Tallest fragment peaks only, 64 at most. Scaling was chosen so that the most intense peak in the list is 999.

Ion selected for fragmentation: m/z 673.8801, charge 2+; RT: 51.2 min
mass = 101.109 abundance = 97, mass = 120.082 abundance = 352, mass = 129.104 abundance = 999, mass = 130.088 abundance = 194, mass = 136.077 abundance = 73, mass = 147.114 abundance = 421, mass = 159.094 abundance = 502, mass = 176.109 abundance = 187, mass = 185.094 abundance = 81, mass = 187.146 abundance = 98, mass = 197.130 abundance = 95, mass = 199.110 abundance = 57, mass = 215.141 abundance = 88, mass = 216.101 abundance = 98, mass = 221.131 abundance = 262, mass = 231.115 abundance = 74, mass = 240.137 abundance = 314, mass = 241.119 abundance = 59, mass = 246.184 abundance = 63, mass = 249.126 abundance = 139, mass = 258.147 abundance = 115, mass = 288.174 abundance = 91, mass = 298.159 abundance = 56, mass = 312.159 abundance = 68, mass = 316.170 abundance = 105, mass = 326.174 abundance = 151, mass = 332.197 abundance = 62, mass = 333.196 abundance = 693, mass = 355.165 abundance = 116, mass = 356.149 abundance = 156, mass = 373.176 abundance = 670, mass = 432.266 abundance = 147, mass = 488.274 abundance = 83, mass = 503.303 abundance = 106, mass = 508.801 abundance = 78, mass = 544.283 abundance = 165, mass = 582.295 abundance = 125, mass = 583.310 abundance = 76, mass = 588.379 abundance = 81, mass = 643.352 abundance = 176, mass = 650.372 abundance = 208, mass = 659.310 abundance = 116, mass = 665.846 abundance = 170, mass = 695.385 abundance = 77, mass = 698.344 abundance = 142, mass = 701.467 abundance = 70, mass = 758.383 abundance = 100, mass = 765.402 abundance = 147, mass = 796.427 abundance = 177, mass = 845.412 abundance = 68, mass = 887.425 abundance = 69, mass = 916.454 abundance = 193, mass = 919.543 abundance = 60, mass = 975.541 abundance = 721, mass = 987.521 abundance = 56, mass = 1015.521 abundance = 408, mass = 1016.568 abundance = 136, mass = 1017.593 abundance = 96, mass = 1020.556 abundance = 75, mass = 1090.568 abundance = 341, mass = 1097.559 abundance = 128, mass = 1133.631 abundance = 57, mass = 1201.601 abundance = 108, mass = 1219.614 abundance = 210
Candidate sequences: unassigned
Measured neutral mass: 1345.746 Da

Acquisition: The sample: material: bacterial cells; medium: meat simulation medium; time: exponential growth phase. Proteolytic enzyme: trypsin. Tandem mass spectra were obtained on Q Exactive HF-X by means of HCD fragmentation.